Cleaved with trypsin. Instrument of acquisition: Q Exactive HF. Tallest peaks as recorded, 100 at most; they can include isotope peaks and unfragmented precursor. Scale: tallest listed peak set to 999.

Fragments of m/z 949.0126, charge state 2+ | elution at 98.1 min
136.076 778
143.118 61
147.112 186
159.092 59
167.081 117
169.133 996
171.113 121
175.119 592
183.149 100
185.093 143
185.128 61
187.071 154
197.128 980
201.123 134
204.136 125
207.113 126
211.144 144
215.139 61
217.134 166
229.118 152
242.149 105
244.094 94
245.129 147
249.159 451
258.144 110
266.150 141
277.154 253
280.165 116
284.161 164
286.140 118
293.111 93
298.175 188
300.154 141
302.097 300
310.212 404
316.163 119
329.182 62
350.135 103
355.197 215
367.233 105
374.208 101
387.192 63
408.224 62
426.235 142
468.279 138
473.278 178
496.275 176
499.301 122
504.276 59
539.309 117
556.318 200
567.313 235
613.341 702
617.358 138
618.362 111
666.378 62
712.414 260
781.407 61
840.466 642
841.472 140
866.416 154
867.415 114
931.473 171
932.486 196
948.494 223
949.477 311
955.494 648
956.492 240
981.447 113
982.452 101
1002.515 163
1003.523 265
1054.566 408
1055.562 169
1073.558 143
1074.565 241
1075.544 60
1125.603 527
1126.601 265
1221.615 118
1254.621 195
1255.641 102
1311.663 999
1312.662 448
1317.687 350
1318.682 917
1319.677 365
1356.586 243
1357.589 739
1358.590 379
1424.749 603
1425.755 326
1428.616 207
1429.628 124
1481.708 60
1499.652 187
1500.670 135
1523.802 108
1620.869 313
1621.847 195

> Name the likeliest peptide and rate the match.
YIPVLGEAVDQVGGPQVR, probability 99%

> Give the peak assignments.
- 136.08: immonium Y
- 175.12: y1
- 249.16: a2
- 277.15: b2
- 286.14: internal AVD
- 300.15: internal LGE
- 310.21: internal IPV
- 367.23: internal PVLG
- 374.21: b3
- 473.28: b4
- 496.28: internal PVLGE
- 499.30: y4
- 556.32: y5
- 567.31: internal PVLGEA
- 613.34: y6
- 712.41: y7
- 840.47: y8
- 841.47: y8 13C
- 955.49: y9
- 956.49: y9 13C
- 1054.57: y10
- 1055.56: y10 13C
- 1125.60: y11
- 1126.60: y11 13C
- 1311.66: y13
- 1312.66: y13 13C
- 1424.75: y14
- 1425.76: y14 13C
- 1523.80: y15
- 1620.87: y16

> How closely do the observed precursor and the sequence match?
m/z (calc) = 949.0125; error = +0.1 ppm.

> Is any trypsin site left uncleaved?
None present.

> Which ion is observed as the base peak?
The identity of the m/z 1311.663 peak is y13: the last 13 residues (GEAVDQVGGPQVR), charge 1+.

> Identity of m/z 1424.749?
m/z 1424.749 is due to y14, that is, the last 14 residues (LGEAVDQVGGPQVR), charge 1+.